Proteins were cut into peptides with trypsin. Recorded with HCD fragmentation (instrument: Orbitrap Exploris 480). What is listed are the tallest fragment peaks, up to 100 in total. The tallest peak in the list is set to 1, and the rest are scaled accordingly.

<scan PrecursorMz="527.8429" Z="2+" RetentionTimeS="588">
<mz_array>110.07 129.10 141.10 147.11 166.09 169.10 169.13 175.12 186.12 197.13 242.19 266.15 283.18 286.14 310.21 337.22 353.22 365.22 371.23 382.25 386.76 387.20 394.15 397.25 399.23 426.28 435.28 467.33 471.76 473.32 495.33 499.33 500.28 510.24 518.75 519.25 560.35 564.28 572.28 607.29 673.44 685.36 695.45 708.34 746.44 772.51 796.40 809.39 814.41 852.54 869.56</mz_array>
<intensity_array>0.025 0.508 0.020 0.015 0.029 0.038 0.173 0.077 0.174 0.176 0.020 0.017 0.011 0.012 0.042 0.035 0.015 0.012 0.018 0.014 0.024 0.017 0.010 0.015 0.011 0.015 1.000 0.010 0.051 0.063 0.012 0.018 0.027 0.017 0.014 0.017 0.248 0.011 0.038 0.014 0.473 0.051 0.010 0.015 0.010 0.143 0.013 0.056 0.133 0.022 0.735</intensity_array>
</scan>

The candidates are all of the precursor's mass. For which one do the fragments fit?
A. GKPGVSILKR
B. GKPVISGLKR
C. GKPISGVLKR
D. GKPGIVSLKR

B, peptide GKPVISGLKR. b and y ions that find a matching peak: 8 for A, 14 for B, 8 for C and 8 for D.

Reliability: high, 99%
Fragment matches:
169.10	b2-NH3
169.13	internal PV-CO
175.12	y1
186.12	b2
197.13	internal PV
266.15	b3-NH3
283.18	b3
310.21	internal PVI
337.22	y6(2+)
365.22	b4-NH3
382.25	b4
386.76	y7(2+)
397.25	internal PVIS
426.28	y8-H2O(2+)
435.28	y8(2+)
467.33	a5
473.32	y4
495.33	b5
499.33	y9(2+)
560.35	y5
673.44	y6
772.51	y7
852.54	y8-NH3
869.56	y8
Looks chimeric with: LKELGQPDR, 2+, precursor 528.30. Ions: b2 242.19, b3 371.23, y3 387.20, y5 572.28, y6 685.36, y7 814.41